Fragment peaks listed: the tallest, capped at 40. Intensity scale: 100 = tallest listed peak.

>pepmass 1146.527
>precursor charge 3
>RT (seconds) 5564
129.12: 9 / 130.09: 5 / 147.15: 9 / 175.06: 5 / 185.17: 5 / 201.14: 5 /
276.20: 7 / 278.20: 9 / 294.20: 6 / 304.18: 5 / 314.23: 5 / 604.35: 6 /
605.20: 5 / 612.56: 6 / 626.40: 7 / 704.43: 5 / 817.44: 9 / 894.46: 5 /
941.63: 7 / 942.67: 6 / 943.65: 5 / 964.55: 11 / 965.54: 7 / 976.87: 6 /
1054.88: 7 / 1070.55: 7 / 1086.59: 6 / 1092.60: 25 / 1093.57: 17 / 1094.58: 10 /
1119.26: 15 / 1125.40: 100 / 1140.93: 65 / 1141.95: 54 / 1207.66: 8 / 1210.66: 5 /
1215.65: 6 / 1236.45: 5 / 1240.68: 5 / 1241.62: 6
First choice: FRCPEALFQ[Deamidated]PSFLGM[Oxidation]ESCGIHETTFNSIMK
Est. probability: 80%
Neutral mass: 3436.559 Da
Peak assignments:
m/z 147.15: y1
m/z 278.20: y2
m/z 941.63: y8
m/z 1070.55: y9
m/z 1207.66: y10
m/z 604.35: y10 2+
m/z 304.18: b2
m/z 704.43: b6
m/z 817.44: b7
m/z 964.55: b8
m/z 129.12: y1-H2O
m/z 276.20: a2
m/z 1140.93: prec-H2O 3+
m/z 965.54: b8 13C

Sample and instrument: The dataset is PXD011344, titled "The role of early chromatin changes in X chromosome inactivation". The sample was sourced from Mus musculus. Sample conditions: strain: TX1072 female embryonic stem cell line or derived clone; material: embryonic stem cell nuclear extract; extract: anti-FLAG immunoprecipitation, on-bead digest. Digested with trypsin. Data were collected with HCD fragmentation on Orbitrap Fusion. Fragment tolerance: 0.5 m/z.